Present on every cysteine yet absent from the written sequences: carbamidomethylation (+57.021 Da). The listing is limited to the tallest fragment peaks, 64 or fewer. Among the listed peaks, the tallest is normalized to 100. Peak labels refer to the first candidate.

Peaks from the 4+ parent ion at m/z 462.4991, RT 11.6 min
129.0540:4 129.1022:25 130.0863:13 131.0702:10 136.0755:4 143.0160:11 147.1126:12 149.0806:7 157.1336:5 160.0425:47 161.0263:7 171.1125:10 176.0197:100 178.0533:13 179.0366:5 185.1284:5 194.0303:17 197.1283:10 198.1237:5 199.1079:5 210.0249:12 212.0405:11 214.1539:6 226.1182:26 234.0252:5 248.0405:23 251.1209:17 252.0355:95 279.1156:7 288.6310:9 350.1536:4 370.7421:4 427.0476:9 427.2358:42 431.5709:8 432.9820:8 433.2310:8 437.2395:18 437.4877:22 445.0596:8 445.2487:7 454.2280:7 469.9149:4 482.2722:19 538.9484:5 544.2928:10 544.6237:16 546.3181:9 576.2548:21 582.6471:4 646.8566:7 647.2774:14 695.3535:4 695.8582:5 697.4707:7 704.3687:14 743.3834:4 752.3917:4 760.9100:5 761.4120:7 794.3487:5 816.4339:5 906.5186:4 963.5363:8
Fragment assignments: 147.11: y1 +K, 906.52: y7, 963.54: y8 +G, 482.27: y8²⁺, 546.32: y9²⁺ +K, 646.86: y11²⁺ +SN, 431.57: y11³⁺, 704.37: y12²⁺ +D, 469.91: y12³⁺, 760.91: y13²⁺ +I, 582.65: y15³⁺ +PQ, 437.24: y15⁴⁺, 199.11: b2 +TP, 129.10: y1-H2O, 130.09: y1-NH3, 445.25: y7-NH3²⁺, 695.86: y12-NH3²⁺, 752.39: y13-NH3²⁺, 816.43: y14-NH3²⁺, 171.11: a2, 136.08: immonium Y, 437.49: y15⁴⁺ M+1, 761.41: y13²⁺ M+1
Likeliest peptide: TPQIDSNKGNNYRIVK (99%)
Formula: C79H131N25O26
Theoretical neutral mass: 1845.9697 Da
Mass error: -1.3 ppm
Explained intensity: 26%
Backbone bonds with an ion: 9 of 15
Source protein: Inositol 1,4,5-trisphosphate-gated calcium channel ITPR2 (Itpr2, Q9Z329)
Species: Mus musculus
Order taken from the database: S6-N7, N10-V15

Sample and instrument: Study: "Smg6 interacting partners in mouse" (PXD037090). Derived from Mus musculus. Conditions of this sample: material: testis lysate; treatment: immunoprecipitation with anti-SMG7. Protease used: trypsin. Setup: LTQ Orbitrap Elite, HCD.